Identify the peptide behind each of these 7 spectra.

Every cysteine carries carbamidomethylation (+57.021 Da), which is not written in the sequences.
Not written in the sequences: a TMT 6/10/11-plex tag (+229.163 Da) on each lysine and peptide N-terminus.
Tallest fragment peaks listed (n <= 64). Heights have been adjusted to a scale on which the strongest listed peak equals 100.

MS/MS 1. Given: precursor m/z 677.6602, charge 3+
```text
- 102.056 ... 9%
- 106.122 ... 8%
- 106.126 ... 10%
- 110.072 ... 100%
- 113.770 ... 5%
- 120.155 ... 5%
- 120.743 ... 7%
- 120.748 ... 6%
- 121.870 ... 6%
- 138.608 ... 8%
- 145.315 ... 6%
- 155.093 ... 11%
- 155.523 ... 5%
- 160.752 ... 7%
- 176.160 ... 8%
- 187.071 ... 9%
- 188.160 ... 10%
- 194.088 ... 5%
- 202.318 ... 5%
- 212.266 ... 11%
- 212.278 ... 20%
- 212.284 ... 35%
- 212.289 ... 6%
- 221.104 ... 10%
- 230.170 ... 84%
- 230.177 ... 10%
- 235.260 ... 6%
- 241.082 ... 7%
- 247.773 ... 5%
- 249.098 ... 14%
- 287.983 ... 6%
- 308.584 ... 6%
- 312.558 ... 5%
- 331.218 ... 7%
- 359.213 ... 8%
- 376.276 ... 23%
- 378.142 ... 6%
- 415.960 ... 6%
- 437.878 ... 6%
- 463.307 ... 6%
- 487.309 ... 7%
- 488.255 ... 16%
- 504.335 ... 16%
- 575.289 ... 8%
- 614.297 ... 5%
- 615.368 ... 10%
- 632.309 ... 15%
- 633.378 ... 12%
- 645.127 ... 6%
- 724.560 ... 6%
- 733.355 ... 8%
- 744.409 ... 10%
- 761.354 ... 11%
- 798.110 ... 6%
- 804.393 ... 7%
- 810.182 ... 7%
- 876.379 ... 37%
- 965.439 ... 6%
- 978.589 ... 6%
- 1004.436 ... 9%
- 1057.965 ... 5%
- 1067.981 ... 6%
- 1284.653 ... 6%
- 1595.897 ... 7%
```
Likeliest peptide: EESGEDQEHQEQK (very high, 99%)
Modified residues: only the fixed ones
Monoisotopic mass: 2029.9594 Da
Precursor mass error: -0.3 ppm
Cleavages seen: 10 of 12
Taxon: Drosophila melanogaster
Observed mass: 2029.959 Da
Order not fixed by the main ion series: E8-Q10
Annotated peaks:
```text
- 102.056 ... 9% = immonium E
- 106.122 ... 8% = ?
- 106.126 ... 10% = ?
- 110.072 ... 100% = immonium H
- 113.770 ... 5% = ?
- 120.155 ... 5% = ?
- 120.743 ... 7% = ?
- 120.748 ... 6% = ?
- 121.870 ... 6% = ?
- 138.608 ... 8% = ?
- 145.315 ... 6% = ?
- 155.093 ... 11% = ?
- 155.523 ... 5% = ?
- 160.752 ... 7% = ?
- 176.160 ... 8% = ?
- 187.071 ... 9% = ?
- 188.160 ... 10% = ?
- 194.088 ... 5% = ?
- 202.318 ... 5% = ?
- 212.266 ... 11% = ?
- 212.278 ... 20% = ?
- 212.284 ... 35% = ?
- 212.289 ... 6% = ?
- 221.104 ... 10% = ?
- 230.170 ... 84% = tag ion
- 230.177 ... 10% = ?
- 235.260 ... 6% = ?
- 241.082 ... 7% = ?
- 247.773 ... 5% = ?
- 249.098 ... 14% = ?
- 287.983 ... 6% = ?
- 308.584 ... 6% = ?
- 312.558 ... 5% = ?
- 331.218 ... 7% = a1
- 359.213 ... 8% = b1
- 376.276 ... 23% = y1
- 378.142 ... 6% = ?
- 415.960 ... 6% = ?
- 437.878 ... 6% = ?
- 463.307 ... 6% = ?
- 487.309 ... 7% = y2-NH3
- 488.255 ... 16% = b2
- 504.335 ... 16% = y2
- 575.289 ... 8% = b3
- 614.297 ... 5% = b4-H2O
- 615.368 ... 10% = y3-H2O
- 632.309 ... 15% = b4
- 633.378 ... 12% = y3
- 645.127 ... 6% = ?
- 724.560 ... 6% = ?
- 733.355 ... 8% = a5
- 744.409 ... 10% = y4-NH3
- 761.354 ... 11% = b5
- 798.110 ... 6% = ?
- 804.393 ... 7% = ?
- 810.182 ... 7% = ?
- 876.379 ... 37% = b6
- 965.439 ... 6% = ?
- 978.589 ... 6% = ?
- 1004.436 ... 9% = b7
- 1057.965 ... 5% = ?
- 1067.981 ... 6% = ?
- 1284.653 ... 6% = ?
- 1595.897 ... 7% = ?
```

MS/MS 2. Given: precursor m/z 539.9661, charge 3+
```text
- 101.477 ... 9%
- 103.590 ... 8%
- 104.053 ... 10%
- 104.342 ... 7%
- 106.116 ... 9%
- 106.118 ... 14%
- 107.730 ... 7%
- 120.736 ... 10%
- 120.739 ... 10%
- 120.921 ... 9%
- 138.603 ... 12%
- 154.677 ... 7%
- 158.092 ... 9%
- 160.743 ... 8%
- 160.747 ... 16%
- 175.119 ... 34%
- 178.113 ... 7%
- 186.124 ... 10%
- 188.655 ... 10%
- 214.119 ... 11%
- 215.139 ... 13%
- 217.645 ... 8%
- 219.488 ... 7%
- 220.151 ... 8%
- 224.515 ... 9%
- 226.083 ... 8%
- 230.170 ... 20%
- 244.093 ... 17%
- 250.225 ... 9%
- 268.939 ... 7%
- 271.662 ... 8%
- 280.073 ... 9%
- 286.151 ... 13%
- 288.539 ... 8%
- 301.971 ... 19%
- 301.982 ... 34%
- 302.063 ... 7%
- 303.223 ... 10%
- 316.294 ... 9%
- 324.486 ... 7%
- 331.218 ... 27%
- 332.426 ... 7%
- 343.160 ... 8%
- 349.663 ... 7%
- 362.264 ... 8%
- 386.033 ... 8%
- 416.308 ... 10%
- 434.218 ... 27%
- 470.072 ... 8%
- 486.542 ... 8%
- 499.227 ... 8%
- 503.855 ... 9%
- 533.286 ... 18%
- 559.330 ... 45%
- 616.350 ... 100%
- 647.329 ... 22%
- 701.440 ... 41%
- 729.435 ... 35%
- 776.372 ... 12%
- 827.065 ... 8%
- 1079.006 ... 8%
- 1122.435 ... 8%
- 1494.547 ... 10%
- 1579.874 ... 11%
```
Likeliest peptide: TIDGLIENVMQR (very high, 99%)
Modified residues: only the fixed ones
Monoisotopic mass: 1616.8759 Da
Precursor mass error: +0.4 ppm
Cleavages seen: 9 of 11
Taxon: Drosophila melanogaster
Observed mass: 1616.876 Da
Order not fixed by the main ion series: I2-D3, M10-Q11
Annotated peaks:
```text
- 101.477 ... 9% = ?
- 103.590 ... 8% = ?
- 104.053 ... 10% = immonium M
- 104.342 ... 7% = ?
- 106.116 ... 9% = ?
- 106.118 ... 14% = ?
- 107.730 ... 7% = ?
- 120.736 ... 10% = ?
- 120.739 ... 10% = ?
- 120.921 ... 9% = ?
- 138.603 ... 12% = ?
- 154.677 ... 7% = ?
- 158.092 ... 9% = y1-NH3
- 160.743 ... 8% = ?
- 160.747 ... 16% = ?
- 175.119 ... 34% = y1
- 178.113 ... 7% = ?
- 186.124 ... 10% = NV-CO internal
- 188.655 ... 10% = ?
- 214.119 ... 11% = NV internal
- 215.139 ... 13% = ?
- 217.645 ... 8% = ?
- 219.488 ... 7% = ?
- 220.151 ... 8% = ?
- 224.515 ... 9% = ?
- 226.083 ... 8% = EN-H2O internal
- 230.170 ... 20% = tag ion
- 244.093 ... 17% = EN internal
- 250.225 ... 9% = ?
- 268.939 ... 7% = ?
- 271.662 ... 8% = ?
- 280.073 ... 9% = ?
- 286.151 ... 13% = y2-NH3
- 288.539 ... 8% = ?
- 301.971 ... 19% = ?
- 301.982 ... 34% = ?
- 302.063 ... 7% = ?
- 303.223 ... 10% = a1
- 316.294 ... 9% = ?
- 324.486 ... 7% = ?
- 331.218 ... 27% = b1
- 332.426 ... 7% = ?
- 343.160 ... 8% = ENV internal
- 349.663 ... 7% = ?
- 362.264 ... 8% = ?
- 386.033 ... 8% = ?
- 416.308 ... 10% = a2
- 434.218 ... 27% = y3
- 470.072 ... 8% = ?
- 486.542 ... 8% = ?
- 499.227 ... 8% = ?
- 503.855 ... 9% = ?
- 533.286 ... 18% = y4
- 559.330 ... 45% = b3
- 616.350 ... 100% = b4
- 647.329 ... 22% = y5
- 701.440 ... 41% = a5
- 729.435 ... 35% = b5
- 776.372 ... 12% = y6
- 827.065 ... 8% = ?
- 1079.006 ... 8% = ?
- 1122.435 ... 8% = ?
- 1494.547 ... 10% = ?
- 1579.874 ... 11% = ?
```

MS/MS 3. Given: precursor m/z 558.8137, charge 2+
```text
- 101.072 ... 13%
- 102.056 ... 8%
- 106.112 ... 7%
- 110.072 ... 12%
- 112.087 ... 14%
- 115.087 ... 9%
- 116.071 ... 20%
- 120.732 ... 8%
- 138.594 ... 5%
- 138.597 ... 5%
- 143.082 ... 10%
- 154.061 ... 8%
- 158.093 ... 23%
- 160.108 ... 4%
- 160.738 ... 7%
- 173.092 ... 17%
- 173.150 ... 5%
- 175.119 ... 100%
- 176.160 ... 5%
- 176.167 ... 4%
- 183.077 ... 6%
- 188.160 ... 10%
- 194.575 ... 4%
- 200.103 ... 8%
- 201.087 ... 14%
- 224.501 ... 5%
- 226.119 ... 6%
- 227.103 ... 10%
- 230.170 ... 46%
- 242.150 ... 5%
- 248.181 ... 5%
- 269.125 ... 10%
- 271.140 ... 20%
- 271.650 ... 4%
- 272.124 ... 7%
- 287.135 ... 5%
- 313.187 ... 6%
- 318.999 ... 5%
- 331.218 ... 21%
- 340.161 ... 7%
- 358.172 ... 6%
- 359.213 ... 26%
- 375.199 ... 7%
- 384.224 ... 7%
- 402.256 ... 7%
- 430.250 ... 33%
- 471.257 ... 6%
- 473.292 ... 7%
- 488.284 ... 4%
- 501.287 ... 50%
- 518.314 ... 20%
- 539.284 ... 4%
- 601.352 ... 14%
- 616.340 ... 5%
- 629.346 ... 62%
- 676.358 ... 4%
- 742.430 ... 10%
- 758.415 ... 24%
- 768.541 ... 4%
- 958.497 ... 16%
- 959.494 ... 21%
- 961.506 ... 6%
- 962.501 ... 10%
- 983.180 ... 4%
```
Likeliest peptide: EAAQLAER (very high, 99%)
Modified residues: only the fixed ones
Monoisotopic mass: 1115.6138 Da
Precursor mass error: -0.8 ppm
Cleavages seen: 6 of 7
Observed mass: 1115.613 Da
Order not fixed by the main ion series: A6-E7
Annotated peaks:
```text
- 101.072 ... 13% = immonium Q
- 102.056 ... 8% = immonium E
- 106.112 ... 7% = ?
- 110.072 ... 12% = ?
- 112.087 ... 14% = immonium R-NH3
- 115.087 ... 9% = AA-CO internal
- 116.071 ... 20% = ?
- 120.732 ... 8% = ?
- 138.594 ... 5% = ?
- 138.597 ... 5% = ?
- 143.082 ... 10% = AA internal
- 154.061 ... 8% = ?
- 158.093 ... 23% = y1-NH3
- 160.108 ... 4% = ?
- 160.738 ... 7% = ?
- 173.092 ... 17% = AE-CO internal
- 173.150 ... 5% = ?
- 175.119 ... 100% = y1
- 176.160 ... 5% = ?
- 176.167 ... 4% = ?
- 183.077 ... 6% = AE-H2O internal
- 188.160 ... 10% = ?
- 194.575 ... 4% = ?
- 200.103 ... 8% = AQ internal
- 201.087 ... 14% = AE internal
- 224.501 ... 5% = ?
- 226.119 ... 6% = ?
- 227.103 ... 10% = ?
- 230.170 ... 46% = tag ion
- 242.150 ... 5% = QL internal
- 248.181 ... 5% = ?
- 269.125 ... 10% = ?
- 271.140 ... 20% = AAQ internal
- 271.650 ... 4% = ?
- 272.124 ... 7% = ?
- 287.135 ... 5% = y2-NH3
- 313.187 ... 6% = AQL internal
- 318.999 ... 5% = ?
- 331.218 ... 21% = a1
- 340.161 ... 7% = ?
- 358.172 ... 6% = y3-NH3
- 359.213 ... 26% = b1
- 375.199 ... 7% = y3
- 384.224 ... 7% = AAQL internal
- 402.256 ... 7% = a2
- 430.250 ... 33% = b2
- 471.257 ... 6% = y4-NH3
- 473.292 ... 7% = a3
- 488.284 ... 4% = y4
- 501.287 ... 50% = b3
- 518.314 ... 20% = ?
- 539.284 ... 4% = ?
- 601.352 ... 14% = a4
- 616.340 ... 5% = y5
- 629.346 ... 62% = b4
- 676.358 ... 4% = ?
- 742.430 ... 10% = b5
- 758.415 ... 24% = y7
- 768.541 ... 4% = ?
- 958.497 ... 16% = ?
- 959.494 ... 21% = ?
- 961.506 ... 6% = ?
- 962.501 ... 10% = ?
- 983.180 ... 4% = ?
```

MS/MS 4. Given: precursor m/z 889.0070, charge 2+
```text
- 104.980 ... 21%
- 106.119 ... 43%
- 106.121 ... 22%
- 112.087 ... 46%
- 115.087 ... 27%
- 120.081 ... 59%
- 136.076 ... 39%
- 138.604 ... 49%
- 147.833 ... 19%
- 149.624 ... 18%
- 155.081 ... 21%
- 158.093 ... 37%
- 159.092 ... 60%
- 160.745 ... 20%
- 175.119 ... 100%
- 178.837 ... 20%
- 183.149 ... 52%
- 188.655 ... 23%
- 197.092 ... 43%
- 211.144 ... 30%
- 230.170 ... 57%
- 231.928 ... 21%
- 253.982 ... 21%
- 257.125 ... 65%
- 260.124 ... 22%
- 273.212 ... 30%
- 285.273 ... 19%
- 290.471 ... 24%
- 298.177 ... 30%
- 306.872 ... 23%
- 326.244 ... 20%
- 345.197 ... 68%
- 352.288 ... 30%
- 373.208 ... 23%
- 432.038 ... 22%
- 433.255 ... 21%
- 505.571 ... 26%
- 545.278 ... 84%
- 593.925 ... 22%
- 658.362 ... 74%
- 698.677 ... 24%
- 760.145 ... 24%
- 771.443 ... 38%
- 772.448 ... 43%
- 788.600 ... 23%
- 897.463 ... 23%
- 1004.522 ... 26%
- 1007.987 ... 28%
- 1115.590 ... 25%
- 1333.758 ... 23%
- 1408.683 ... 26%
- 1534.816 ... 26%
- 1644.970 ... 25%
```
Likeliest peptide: DAELILSTAIFQAR (high, 90%)
Modified residues: only the fixed ones
Monoisotopic mass: 1775.9984 Da
Precursor mass error: +0.6 ppm
Cleavages seen: 5 of 13
Taxon: Drosophila melanogaster
Observed mass: 1775.999 Da
Order not fixed by the main ion series: A2-E3, L6-A13
Annotated peaks:
```text
- 104.980 ... 21% = ?
- 106.119 ... 43% = ?
- 106.121 ... 22% = ?
- 112.087 ... 46% = immonium R-NH3
- 115.087 ... 27% = ?
- 120.081 ... 59% = immonium F
- 136.076 ... 39% = ?
- 138.604 ... 49% = ?
- 147.833 ... 19% = ?
- 149.624 ... 18% = ?
- 155.081 ... 21% = ?
- 158.093 ... 37% = y1-NH3
- 159.092 ... 60% = ?
- 160.745 ... 20% = ?
- 175.119 ... 100% = y1
- 178.837 ... 20% = ?
- 183.149 ... 52% = ?
- 188.655 ... 23% = ?
- 197.092 ... 43% = ?
- 211.144 ... 30% = ?
- 230.170 ... 57% = tag ion
- 231.928 ... 21% = ?
- 253.982 ... 21% = ?
- 257.125 ... 65% = ?
- 260.124 ... 22% = STA internal
- 273.212 ... 30% = ?
- 285.273 ... 19% = ?
- 290.471 ... 24% = ?
- 298.177 ... 30% = ?
- 306.872 ... 23% = ?
- 326.244 ... 20% = ?
- 345.197 ... 68% = b1
- 352.288 ... 30% = ?
- 373.208 ... 23% = LSTA internal
- 432.038 ... 22% = ?
- 433.255 ... 21% = ?
- 505.571 ... 26% = ?
- 545.278 ... 84% = b3
- 593.925 ... 22% = ?
- 658.362 ... 74% = b4
- 698.677 ... 24% = ?
- 760.145 ... 24% = ?
- 771.443 ... 38% = b5
- 772.448 ... 43% = ?
- 788.600 ... 23% = ?
- 897.463 ... 23% = ?
- 1004.522 ... 26% = ?
- 1007.987 ... 28% = ?
- 1115.590 ... 25% = ?
- 1333.758 ... 23% = ?
- 1408.683 ... 26% = ?
- 1534.816 ... 26% = ?
- 1644.970 ... 25% = ?
```

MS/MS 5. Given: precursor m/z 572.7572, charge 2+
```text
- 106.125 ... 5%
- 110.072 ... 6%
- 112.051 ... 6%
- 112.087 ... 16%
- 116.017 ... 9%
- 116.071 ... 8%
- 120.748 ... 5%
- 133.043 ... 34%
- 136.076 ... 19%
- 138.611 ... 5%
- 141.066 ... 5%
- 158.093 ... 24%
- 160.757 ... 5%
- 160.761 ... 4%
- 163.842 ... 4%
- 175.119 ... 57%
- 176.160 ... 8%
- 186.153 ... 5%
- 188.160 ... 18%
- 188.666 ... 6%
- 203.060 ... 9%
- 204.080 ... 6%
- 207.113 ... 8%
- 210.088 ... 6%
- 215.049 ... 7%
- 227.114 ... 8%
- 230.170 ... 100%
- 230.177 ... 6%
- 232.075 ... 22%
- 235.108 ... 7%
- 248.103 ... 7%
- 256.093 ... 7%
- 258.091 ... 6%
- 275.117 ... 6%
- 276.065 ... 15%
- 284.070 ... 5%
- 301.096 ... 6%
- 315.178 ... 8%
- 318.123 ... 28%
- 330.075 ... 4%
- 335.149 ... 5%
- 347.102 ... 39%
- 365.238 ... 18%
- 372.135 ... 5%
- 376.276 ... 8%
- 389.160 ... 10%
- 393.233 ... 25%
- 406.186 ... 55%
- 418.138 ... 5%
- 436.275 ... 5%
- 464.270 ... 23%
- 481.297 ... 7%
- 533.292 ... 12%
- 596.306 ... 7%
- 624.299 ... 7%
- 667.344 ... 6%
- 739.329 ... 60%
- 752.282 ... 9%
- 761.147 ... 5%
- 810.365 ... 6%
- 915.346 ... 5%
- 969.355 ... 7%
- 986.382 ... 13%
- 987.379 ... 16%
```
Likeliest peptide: YACDACR (very high, 99%)
Modified residues: only the fixed ones
Monoisotopic mass: 1143.5004 Da
Precursor mass error: -0.5 ppm
Cleavages seen: 6 of 6
Observed mass: 1143.500 Da
Order not fixed by the main ion series: none
Annotated peaks:
```text
- 106.125 ... 5% = ?
- 110.072 ... 6% = ?
- 112.051 ... 6% = ?
- 112.087 ... 16% = immonium R-NH3
- 116.017 ... 9% = ?
- 116.071 ... 8% = ?
- 120.748 ... 5% = ?
- 133.043 ... 34% = immonium C(cam)
- 136.076 ... 19% = immonium Y
- 138.611 ... 5% = ?
- 141.066 ... 5% = ?
- 158.093 ... 24% = y1-NH3
- 160.757 ... 5% = ?
- 160.761 ... 4% = ?
- 163.842 ... 4% = ?
- 175.119 ... 57% = y1
- 176.160 ... 8% = ?
- 186.153 ... 5% = ?
- 188.160 ... 18% = ?
- 188.666 ... 6% = ?
- 203.060 ... 9% = ?
- 204.080 ... 6% = AC-CO internal
- 207.113 ... 8% = ?
- 210.088 ... 6% = ?
- 215.049 ... 7% = ?
- 227.114 ... 8% = ?
- 230.170 ... 100% = tag ion
- 230.177 ... 6% = ?
- 232.075 ... 22% = AC internal
- 235.108 ... 7% = ?
- 248.103 ... 7% = ?
- 256.093 ... 7% = ?
- 258.091 ... 6% = ?
- 275.117 ... 6% = ?
- 276.065 ... 15% = CD internal
- 284.070 ... 5% = ?
- 301.096 ... 6% = ?
- 315.178 ... 8% = ?
- 318.123 ... 28% = y2-NH3
- 330.075 ... 4% = ?
- 335.149 ... 5% = y2
- 347.102 ... 39% = ACD internal
- 365.238 ... 18% = a1
- 372.135 ... 5% = ?
- 376.276 ... 8% = ?
- 389.160 ... 10% = y3-NH3
- 393.233 ... 25% = b1
- 406.186 ... 55% = y3
- 418.138 ... 5% = ACDA internal
- 436.275 ... 5% = a2
- 464.270 ... 23% = b2
- 481.297 ... 7% = ?
- 533.292 ... 12% = ?
- 596.306 ... 7% = a3
- 624.299 ... 7% = b3
- 667.344 ... 6% = ?
- 739.329 ... 60% = b4
- 752.282 ... 9% = y6
- 761.147 ... 5% = ?
- 810.365 ... 6% = b5
- 915.346 ... 5% = ?
- 969.355 ... 7% = ?
- 986.382 ... 13% = ?
- 987.379 ... 16% = ?
```

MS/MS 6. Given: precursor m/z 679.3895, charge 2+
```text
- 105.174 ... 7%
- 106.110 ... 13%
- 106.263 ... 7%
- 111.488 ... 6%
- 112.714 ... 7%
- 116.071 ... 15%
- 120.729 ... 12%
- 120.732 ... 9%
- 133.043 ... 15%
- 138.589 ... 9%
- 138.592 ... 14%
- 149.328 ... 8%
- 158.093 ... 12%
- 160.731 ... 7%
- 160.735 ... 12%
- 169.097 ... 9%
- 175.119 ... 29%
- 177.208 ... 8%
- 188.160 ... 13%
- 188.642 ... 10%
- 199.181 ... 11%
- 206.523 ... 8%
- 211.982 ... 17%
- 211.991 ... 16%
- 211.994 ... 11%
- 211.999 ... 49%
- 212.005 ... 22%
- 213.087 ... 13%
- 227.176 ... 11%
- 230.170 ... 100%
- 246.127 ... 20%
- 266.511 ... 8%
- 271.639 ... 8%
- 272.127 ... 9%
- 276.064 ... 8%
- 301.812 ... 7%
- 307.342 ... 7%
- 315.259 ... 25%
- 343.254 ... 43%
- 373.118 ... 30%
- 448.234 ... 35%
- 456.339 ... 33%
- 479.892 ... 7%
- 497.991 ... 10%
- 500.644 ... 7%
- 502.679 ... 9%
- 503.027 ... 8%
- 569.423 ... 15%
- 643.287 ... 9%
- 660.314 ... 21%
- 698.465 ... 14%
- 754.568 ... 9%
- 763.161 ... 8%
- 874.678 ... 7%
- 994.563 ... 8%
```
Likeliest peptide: IIIEPDCLR (very high, 99%)
Modified residues: only the fixed ones
Monoisotopic mass: 1356.7638 Da
Precursor mass error: +0.5 ppm
Cleavages seen: 6 of 8
Observed mass: 1356.764 Da
Order not fixed by the main ion series: P5-D6, C7-L8
Annotated peaks:
```text
- 105.174 ... 7% = ?
- 106.110 ... 13% = ?
- 106.263 ... 7% = ?
- 111.488 ... 6% = ?
- 112.714 ... 7% = ?
- 116.071 ... 15% = ?
- 120.729 ... 12% = ?
- 120.732 ... 9% = ?
- 133.043 ... 15% = immonium C(cam)
- 138.589 ... 9% = ?
- 138.592 ... 14% = ?
- 149.328 ... 8% = ?
- 158.093 ... 12% = y1-NH3
- 160.731 ... 7% = ?
- 160.735 ... 12% = ?
- 169.097 ... 9% = ?
- 175.119 ... 29% = y1
- 177.208 ... 8% = ?
- 188.160 ... 13% = ?
- 188.642 ... 10% = ?
- 199.181 ... 11% = ?
- 206.523 ... 8% = ?
- 211.982 ... 17% = ?
- 211.991 ... 16% = ?
- 211.994 ... 11% = ?
- 211.999 ... 49% = ?
- 212.005 ... 22% = ?
- 213.087 ... 13% = ?
- 227.176 ... 11% = ?
- 230.170 ... 100% = tag ion
- 246.127 ... 20% = ?
- 266.511 ... 8% = ?
- 271.639 ... 8% = ?
- 272.127 ... 9% = ?
- 276.064 ... 8% = ?
- 301.812 ... 7% = ?
- 307.342 ... 7% = ?
- 315.259 ... 25% = a1
- 343.254 ... 43% = b1
- 373.118 ... 30% = PDC internal
- 448.234 ... 35% = y3
- 456.339 ... 33% = b2
- 479.892 ... 7% = ?
- 497.991 ... 10% = ?
- 500.644 ... 7% = ?
- 502.679 ... 9% = ?
- 503.027 ... 8% = ?
- 569.423 ... 15% = b3
- 643.287 ... 9% = y5-NH3
- 660.314 ... 21% = y5
- 698.465 ... 14% = b4
- 754.568 ... 9% = ?
- 763.161 ... 8% = ?
- 874.678 ... 7% = ?
- 994.563 ... 8% = ?
```

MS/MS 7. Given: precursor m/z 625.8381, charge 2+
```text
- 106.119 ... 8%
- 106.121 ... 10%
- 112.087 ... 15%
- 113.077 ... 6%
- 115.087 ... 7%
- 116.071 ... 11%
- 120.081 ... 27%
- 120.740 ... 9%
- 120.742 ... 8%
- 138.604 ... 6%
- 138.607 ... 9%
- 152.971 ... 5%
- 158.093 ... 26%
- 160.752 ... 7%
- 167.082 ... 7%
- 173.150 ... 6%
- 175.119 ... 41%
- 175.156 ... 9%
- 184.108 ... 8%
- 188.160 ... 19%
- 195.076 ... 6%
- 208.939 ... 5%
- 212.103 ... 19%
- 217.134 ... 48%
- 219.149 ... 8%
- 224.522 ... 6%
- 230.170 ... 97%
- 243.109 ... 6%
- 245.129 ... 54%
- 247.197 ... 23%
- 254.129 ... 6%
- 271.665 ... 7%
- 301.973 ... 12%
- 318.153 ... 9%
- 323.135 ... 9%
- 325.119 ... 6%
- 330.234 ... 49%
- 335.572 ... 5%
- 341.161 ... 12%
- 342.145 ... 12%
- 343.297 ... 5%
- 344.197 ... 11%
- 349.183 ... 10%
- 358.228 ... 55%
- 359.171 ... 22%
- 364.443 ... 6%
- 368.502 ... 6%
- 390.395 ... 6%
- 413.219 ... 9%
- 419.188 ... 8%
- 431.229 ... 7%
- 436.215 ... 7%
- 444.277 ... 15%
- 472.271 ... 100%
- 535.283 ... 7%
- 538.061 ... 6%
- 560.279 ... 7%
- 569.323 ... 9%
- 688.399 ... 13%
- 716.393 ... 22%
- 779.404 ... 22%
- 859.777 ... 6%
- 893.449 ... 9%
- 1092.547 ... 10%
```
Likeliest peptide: QNPFVSSSR (very high, 99%)
Modified residues: only the fixed ones
Monoisotopic mass: 1249.6618 Da
Precursor mass error: -0.1 ppm
Cleavages seen: 7 of 8
Taxon: Drosophila melanogaster
Observed mass: 1249.662 Da
Order not fixed by the main ion series: none
Annotated peaks:
```text
- 106.119 ... 8% = ?
- 106.121 ... 10% = ?
- 112.087 ... 15% = immonium R-NH3
- 113.077 ... 6% = ?
- 115.087 ... 7% = ?
- 116.071 ... 11% = ?
- 120.081 ... 27% = immonium F
- 120.740 ... 9% = ?
- 120.742 ... 8% = ?
- 138.604 ... 6% = ?
- 138.607 ... 9% = ?
- 152.971 ... 5% = ?
- 158.093 ... 26% = y1-NH3
- 160.752 ... 7% = ?
- 167.082 ... 7% = ?
- 173.150 ... 6% = ?
- 175.119 ... 41% = y1
- 175.156 ... 9% = ?
- 184.108 ... 8% = NP-CO internal
- 188.160 ... 19% = ?
- 195.076 ... 6% = ?
- 208.939 ... 5% = ?
- 212.103 ... 19% = NP internal
- 217.134 ... 48% = PF-CO internal
- 219.149 ... 8% = ?
- 224.522 ... 6% = ?
- 230.170 ... 97% = tag ion
- 243.109 ... 6% = ?
- 245.129 ... 54% = PF internal
- 247.197 ... 23% = ?
- 254.129 ... 6% = ?
- 271.665 ... 7% = ?
- 301.973 ... 12% = ?
- 318.153 ... 9% = ?
- 323.135 ... 9% = ?
- 325.119 ... 6% = ?
- 330.234 ... 49% = a1
- 335.572 ... 5% = ?
- 341.161 ... 12% = ?
- 342.145 ... 12% = ?
- 343.297 ... 5% = ?
- 344.197 ... 11% = PFV internal
- 349.183 ... 10% = y3
- 358.228 ... 55% = b1
- 359.171 ... 22% = NPF internal
- 364.443 ... 6% = ?
- 368.502 ... 6% = ?
- 390.395 ... 6% = ?
- 413.219 ... 9% = ?
- 419.188 ... 8% = y4-NH3
- 431.229 ... 7% = PFVS internal
- 436.215 ... 7% = y4
- 444.277 ... 15% = a2
- 472.271 ... 100% = b2
- 535.283 ... 7% = y5
- 538.061 ... 6% = ?
- 560.279 ... 7% = ?
- 569.323 ... 9% = b3
- 688.399 ... 13% = a4
- 716.393 ... 22% = b4
- 779.404 ... 22% = y7
- 859.777 ... 6% = ?
- 893.449 ... 9% = y8
- 1092.547 ... 10% = ?
```

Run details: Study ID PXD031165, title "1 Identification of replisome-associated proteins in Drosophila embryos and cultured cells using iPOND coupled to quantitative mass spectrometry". The biological source of the sample is Drosophila melanogaster. The sample: material: whole embryos; time: 3-5 h after egg laying (post-MZT); extract: iPOND streptavidin pull-down of EdU-labelled nascent chromatin; multiplexed conditions: EdU pulse and thymidine chase replicates. The proteins were cleaved with trypsin. Precursor fragmentation: HCD.